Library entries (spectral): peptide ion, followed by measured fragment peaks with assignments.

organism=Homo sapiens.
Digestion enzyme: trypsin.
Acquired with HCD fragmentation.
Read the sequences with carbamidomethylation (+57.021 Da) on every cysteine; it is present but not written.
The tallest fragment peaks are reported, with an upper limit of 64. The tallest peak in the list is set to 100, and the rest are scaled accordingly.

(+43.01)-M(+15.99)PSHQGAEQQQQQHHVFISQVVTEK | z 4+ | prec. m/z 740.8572
-----
m_z=129.10 | rel_int=13 | assignment=y1-H2O
m_z=130.09 | rel_int=17 | assignment=y1-NH3
m_z=136.08 | rel_int=14
m_z=147.11 | rel_int=20 | assignment=y1
m_z=163.05 | rel_int=19 | assignment=a1
m_z=191.05 | rel_int=100 | assignment=b1
m_z=240.10 | rel_int=15
m_z=244.17 | rel_int=28
m_z=249.16 | rel_int=36
m_z=258.14 | rel_int=18 | assignment=y2-H2O
m_z=276.15 | rel_int=15 | assignment=y2
m_z=315.17 | rel_int=11 | assignment=SQV internal
m_z=322.15 | rel_int=12 | assignment=PSH internal
m_z=353.16 | rel_int=8 | assignment=SHQ internal
m_z=361.13 | rel_int=10
m_z=368.16 | rel_int=9
m_z=377.20 | rel_int=60 | assignment=y3
m_z=379.14 | rel_int=19
m_z=396.16 | rel_int=13
m_z=450.21 | rel_int=10 | assignment=PSHQ internal
m_z=464.23 | rel_int=11
m_z=476.27 | rel_int=34 | assignment=y4
m_z=482.31 | rel_int=11
m_z=492.22 | rel_int=8
m_z=575.35 | rel_int=15 | assignment=y5
m_z=578.27 | rel_int=11 | assignment=PSHQGA internal
m_z=607.25 | rel_int=18
m_z=623.63 | rel_int=10
m_z=643.86 | rel_int=13 | assignment=y11++
m_z=677.35 | rel_int=9
m_z=680.25 | rel_int=14 | assignment=b6-NH3
m_z=698.35 | rel_int=32
m_z=707.31 | rel_int=11
m_z=712.39 | rel_int=10 | assignment=y12++
m_z=724.33 | rel_int=15 | assignment=b18+++
m_z=751.29 | rel_int=21 | assignment=b7-NH3
m_z=767.92 | rel_int=9 | assignment=y13-NH3++
m_z=784.35 | rel_int=9
m_z=790.35 | rel_int=9
m_z=790.43 | rel_int=38 | assignment=y7
m_z=811.36 | rel_int=17
m_z=832.44 | rel_int=9
m_z=835.37 | rel_int=12
m_z=860.90 | rel_int=13
m_z=880.33 | rel_int=13 | assignment=b8-NH3
m_z=889.10 | rel_int=9
m_z=895.97 | rel_int=18 | assignment=y15-NH3++
m_z=903.51 | rel_int=27 | assignment=y8
m_z=904.48 | rel_int=9 | assignment=y15++
m_z=918.45 | rel_int=15
m_z=924.13 | rel_int=16 | assignment=y24+++
m_z=924.46 | rel_int=31 | assignment=y24+++ isotope
m_z=934.43 | rel_int=12
m_z=960.00 | rel_int=18 | assignment=y16-NH3++
m_z=1024.03 | rel_int=13 | assignment=y17-NH3++
m_z=1050.58 | rel_int=32 | assignment=y9
m_z=1076.54 | rel_int=15
m_z=1149.65 | rel_int=20 | assignment=y10
m_z=1150.67 | rel_int=8
m_z=1161.09 | rel_int=11 | assignment=y20++
m_z=1205.59 | rel_int=13
m_z=1225.63 | rel_int=8
m_z=1286.72 | rel_int=18 | assignment=y11
m_z=1313.14 | rel_int=8
-----
P(correct): 0.99

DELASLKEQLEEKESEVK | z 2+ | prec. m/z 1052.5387
-----
m_z=102.06 | rel_int=7 | assignment=imm(E)
m_z=110.07 | rel_int=11
m_z=120.08 | rel_int=6
m_z=129.10 | rel_int=74 | assignment=y1-H2O
m_z=130.09 | rel_int=12 | assignment=y1-NH3
m_z=136.08 | rel_int=6
m_z=147.11 | rel_int=21 | assignment=y1
m_z=175.12 | rel_int=7
m_z=181.06 | rel_int=6
m_z=197.13 | rel_int=5
m_z=199.07 | rel_int=8
m_z=201.12 | rel_int=6 | assignment=SL internal
m_z=217.08 | rel_int=38 | assignment=a2
m_z=240.13 | rel_int=13 | assignment=KE-H2O internal
m_z=242.19 | rel_int=7 | assignment=LK internal
m_z=243.13 | rel_int=9 | assignment=EL internal
m_z=245.08 | rel_int=100 | assignment=b2
m_z=246.18 | rel_int=24 | assignment=y2
m_z=254.15 | rel_int=10 | assignment=LAS-H2O internal
m_z=258.14 | rel_int=7 | assignment=KE internal
m_z=272.16 | rel_int=8 | assignment=LAS internal
m_z=328.11 | rel_int=5 | assignment=ESE-H2O internal
m_z=330.16 | rel_int=6 | assignment=a3
m_z=340.15 | rel_int=6 | assignment=b3-H2O
m_z=346.12 | rel_int=6 | assignment=ESE internal
m_z=357.21 | rel_int=8 | assignment=y3-H2O
m_z=358.16 | rel_int=63 | assignment=b3
m_z=369.18 | rel_int=8
m_z=427.18 | rel_int=23
m_z=429.20 | rel_int=23 | assignment=b4
m_z=462.25 | rel_int=26 | assignment=y4
m_z=497.26 | rel_int=5
m_z=498.22 | rel_int=23 | assignment=b5-H2O
m_z=516.23 | rel_int=17 | assignment=b5
m_z=540.27 | rel_int=11
m_z=573.29 | rel_int=11 | assignment=y5-H2O
m_z=591.30 | rel_int=15 | assignment=y5
m_z=611.30 | rel_int=13 | assignment=b6-H2O
m_z=628.33 | rel_int=7
m_z=719.39 | rel_int=19 | assignment=y6
m_z=738.38 | rel_int=8 | assignment=y12++
m_z=757.38 | rel_int=8
m_z=794.92 | rel_int=6 | assignment=y13++
m_z=830.42 | rel_int=6 | assignment=y7-H2O
m_z=838.44 | rel_int=8 | assignment=y14++
m_z=848.43 | rel_int=15 | assignment=y7
m_z=868.43 | rel_int=9 | assignment=b8-H2O
m_z=873.96 | rel_int=7 | assignment=y15++
m_z=886.44 | rel_int=17 | assignment=b8
m_z=930.50 | rel_int=6 | assignment=y16++
m_z=977.48 | rel_int=17 | assignment=y8
m_z=996.51 | rel_int=7 | assignment=b9-H2O
m_z=1014.51 | rel_int=12 | assignment=b9
m_z=1043.52 | rel_int=7 | assignment=precursor-H2O++
m_z=1090.56 | rel_int=15 | assignment=y9
m_z=1201.59 | rel_int=14 | assignment=y10-NH3
m_z=1218.62 | rel_int=10 | assignment=y10
m_z=1329.65 | rel_int=12 | assignment=y11-H2O
m_z=1347.66 | rel_int=29 | assignment=y11
m_z=1348.63 | rel_int=5
m_z=1385.69 | rel_int=6 | assignment=b12
m_z=1475.76 | rel_int=24 | assignment=y12
m_z=1588.85 | rel_int=8 | assignment=y13
m_z=1675.88 | rel_int=10 | assignment=y14
-----
P(correct): 0.99

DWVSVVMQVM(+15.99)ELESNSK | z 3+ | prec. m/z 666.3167
-----
m_z=130.07 | rel_int=5
m_z=132.08 | rel_int=8
m_z=143.05 | rel_int=10
m_z=147.11 | rel_int=3 | assignment=y1
m_z=155.12 | rel_int=3
m_z=159.09 | rel_int=5 | assignment=imm(W)
m_z=159.11 | rel_int=7 | assignment=VS-CO internal
m_z=166.09 | rel_int=4 | assignment=y3-NH3++
m_z=187.09 | rel_int=12
m_z=187.11 | rel_int=13 | assignment=VS internal
m_z=203.12 | rel_int=5 | assignment=VM-CO internal
m_z=231.12 | rel_int=4 | assignment=VM internal
m_z=234.15 | rel_int=8 | assignment=y2
m_z=239.08 | rel_int=3
m_z=241.15 | rel_int=3
m_z=256.11 | rel_int=7
m_z=260.11 | rel_int=14 | assignment=MQ internal
m_z=268.17 | rel_int=14 | assignment=VSV-H2O internal
m_z=274.12 | rel_int=58 | assignment=a2
m_z=277.09 | rel_int=5 | assignment=M(+15.99)E internal
m_z=284.10 | rel_int=38 | assignment=b2-H2O
m_z=286.18 | rel_int=16 | assignment=VSV internal
m_z=302.11 | rel_int=100 | assignment=b2
m_z=348.19 | rel_int=9 | assignment=y3
m_z=357.25 | rel_int=3
m_z=358.14 | rel_int=3
m_z=359.18 | rel_int=12 | assignment=VMQ internal
m_z=385.25 | rel_int=4 | assignment=VSVV internal
m_z=399.21 | rel_int=7
m_z=401.18 | rel_int=17 | assignment=b3
m_z=417.21 | rel_int=5 | assignment=y4-H2O
m_z=435.22 | rel_int=33 | assignment=y4
m_z=458.24 | rel_int=3 | assignment=VVMQ internal
m_z=470.20 | rel_int=20 | assignment=b4-H2O
m_z=477.22 | rel_int=3 | assignment=y8++
m_z=487.19 | rel_int=4
m_z=488.22 | rel_int=6 | assignment=b4
m_z=526.75 | rel_int=4 | assignment=y9++
m_z=527.26 | rel_int=5
m_z=541.28 | rel_int=3
m_z=545.28 | rel_int=3
m_z=546.25 | rel_int=6 | assignment=y5-H2O
m_z=564.26 | rel_int=33 | assignment=y5
m_z=569.27 | rel_int=23 | assignment=b5-H2O
m_z=581.77 | rel_int=4 | assignment=y10-H2O++
m_z=587.28 | rel_int=6 | assignment=b5
m_z=626.34 | rel_int=6
m_z=644.34 | rel_int=4
m_z=656.30 | rel_int=6 | assignment=y11++
m_z=668.34 | rel_int=7 | assignment=b6-H2O
m_z=677.35 | rel_int=20 | assignment=y6
m_z=686.35 | rel_int=10 | assignment=b6
m_z=705.84 | rel_int=3 | assignment=y12++
m_z=706.34 | rel_int=3 | assignment=y12++ isotope
m_z=788.38 | rel_int=6 | assignment=y7-H2O
m_z=799.38 | rel_int=3 | assignment=b7-H2O
m_z=806.39 | rel_int=24 | assignment=y7
m_z=889.43 | rel_int=9 | assignment=y8-CH4SO
m_z=953.42 | rel_int=34 | assignment=y8
m_z=988.49 | rel_int=6 | assignment=y9-CH4SO
m_z=1052.49 | rel_int=23 | assignment=y9
m_z=1163.53 | rel_int=6 | assignment=y10-NH3
m_z=1180.55 | rel_int=14 | assignment=y10
m_z=1311.59 | rel_int=11 | assignment=y11
-----
P(correct): 0.99